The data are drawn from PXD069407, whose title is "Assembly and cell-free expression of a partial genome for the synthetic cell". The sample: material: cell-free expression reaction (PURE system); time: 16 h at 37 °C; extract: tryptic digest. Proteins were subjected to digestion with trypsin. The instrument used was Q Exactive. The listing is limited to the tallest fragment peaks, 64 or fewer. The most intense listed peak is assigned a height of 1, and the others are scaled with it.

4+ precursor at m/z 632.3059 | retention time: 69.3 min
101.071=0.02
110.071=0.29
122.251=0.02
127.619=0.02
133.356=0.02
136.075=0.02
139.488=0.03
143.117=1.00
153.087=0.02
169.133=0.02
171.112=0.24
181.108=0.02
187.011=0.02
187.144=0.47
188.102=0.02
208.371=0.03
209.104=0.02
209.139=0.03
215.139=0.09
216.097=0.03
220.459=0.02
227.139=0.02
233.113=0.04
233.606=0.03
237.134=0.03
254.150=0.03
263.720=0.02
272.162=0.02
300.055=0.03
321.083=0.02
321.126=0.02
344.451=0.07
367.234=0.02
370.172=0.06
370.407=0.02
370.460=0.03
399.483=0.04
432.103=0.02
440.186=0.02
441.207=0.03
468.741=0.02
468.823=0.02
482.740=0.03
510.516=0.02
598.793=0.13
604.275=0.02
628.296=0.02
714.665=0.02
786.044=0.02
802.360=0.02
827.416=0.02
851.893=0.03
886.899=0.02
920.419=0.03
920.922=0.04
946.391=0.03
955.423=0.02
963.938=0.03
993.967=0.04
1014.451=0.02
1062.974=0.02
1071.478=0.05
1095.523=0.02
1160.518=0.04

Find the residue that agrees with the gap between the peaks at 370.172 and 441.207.
The step is 71.035; alanine (A) has residue mass 71.037 and matches it.

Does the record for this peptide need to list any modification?
No, there is none to report.

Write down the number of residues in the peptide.
It has 22 residues.

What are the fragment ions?
233.11 y2 +VD; 370.17 y3 +H; 441.21 y4 +A; 604.28 y5 +Y; 1095.52 y9; 598.79 y10 2+ +T; 802.36 y13 2+ +EYD; 851.89 y14 2+ +V; 920.42 y15 2+ +H; 963.94 y16 2+ +S; 1014.45 y17 2+ +T; 1071.48 y18 2+ +N; 714.67 y18 3+; 786.04 y20 3+ +TI; 171.11 b2 +GI; 272.16 b3 +T; 955.42 y16-NH3 2+; 1062.97 y18-NH3 2+; 254.15 b3-H2O; 367.23 b4-H2O; 143.12 a2; 181.11 int(AH-CO); 187.14 int(IT-CO); 188.10 int(NT-CO); 209.10 int(AH); 209.14 int(HV-CO); 215.14 int(IT); 216.10 int(NT); 237.13 int(HV); 440.19 int(NTSH); 110.07 imm(H); 136.08 imm(Y); 920.92 y15 2+ M+1

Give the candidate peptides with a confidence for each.
GITINTSHVEYDTPTRHYAHVD
Chance of being right: 0.99